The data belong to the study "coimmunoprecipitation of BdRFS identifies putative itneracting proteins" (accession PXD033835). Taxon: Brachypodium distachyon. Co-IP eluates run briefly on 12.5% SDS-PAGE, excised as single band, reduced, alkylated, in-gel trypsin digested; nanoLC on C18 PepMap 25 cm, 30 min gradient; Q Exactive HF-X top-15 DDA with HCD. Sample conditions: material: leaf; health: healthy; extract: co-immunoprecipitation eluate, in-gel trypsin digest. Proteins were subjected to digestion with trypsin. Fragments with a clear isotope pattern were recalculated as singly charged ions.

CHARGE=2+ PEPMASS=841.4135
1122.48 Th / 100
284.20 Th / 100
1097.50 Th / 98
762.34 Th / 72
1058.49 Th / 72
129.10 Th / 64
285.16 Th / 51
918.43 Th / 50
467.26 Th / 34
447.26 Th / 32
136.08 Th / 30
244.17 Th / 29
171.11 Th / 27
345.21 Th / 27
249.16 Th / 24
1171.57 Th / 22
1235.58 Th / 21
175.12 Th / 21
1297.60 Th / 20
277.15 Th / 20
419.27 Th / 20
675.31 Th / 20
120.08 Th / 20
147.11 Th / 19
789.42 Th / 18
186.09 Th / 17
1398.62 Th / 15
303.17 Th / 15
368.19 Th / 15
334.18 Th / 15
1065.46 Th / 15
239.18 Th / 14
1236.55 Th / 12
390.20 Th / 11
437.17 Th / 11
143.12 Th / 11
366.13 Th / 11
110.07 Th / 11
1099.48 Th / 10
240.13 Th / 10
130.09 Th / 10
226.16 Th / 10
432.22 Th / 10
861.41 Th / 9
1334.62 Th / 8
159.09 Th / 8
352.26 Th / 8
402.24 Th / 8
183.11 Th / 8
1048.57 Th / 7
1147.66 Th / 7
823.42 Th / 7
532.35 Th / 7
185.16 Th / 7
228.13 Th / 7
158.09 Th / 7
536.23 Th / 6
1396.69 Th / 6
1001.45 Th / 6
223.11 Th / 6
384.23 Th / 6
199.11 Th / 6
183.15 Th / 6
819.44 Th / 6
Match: GLLYLGM[Oxidation]GVSGGEEGAR
Chance of being right: 0.70
Other possibilities: GILYLGM[Oxidation]GVSGGEEGAR, 0.30
Mass alone cannot separate the I and L versions.
Neutral mass: 1680.812 Da
Fragment assignments, assuming the first: 136.08 [immonium Y]; 143.12 [a2]; 158.09 [y1-17]; 171.11 [b2]; 175.12 [y1]; 249.16 [int. LY-28]; 277.15 [int. LY]; 284.20 [b3]; 303.17 [y3]; 334.18 [int. YLG]; 419.27 [a4]; 432.22 [y4]; 447.26 [b4]; 675.31 [y7]; 762.34 [y8]; 861.41 [y9]; 918.43 [y10]; 1058.49 [y12-64]; 1065.46 [y11]; 1122.48 [y12]; 1171.57 [y13-64]; 1235.58 [y13]; 1398.62 [y14]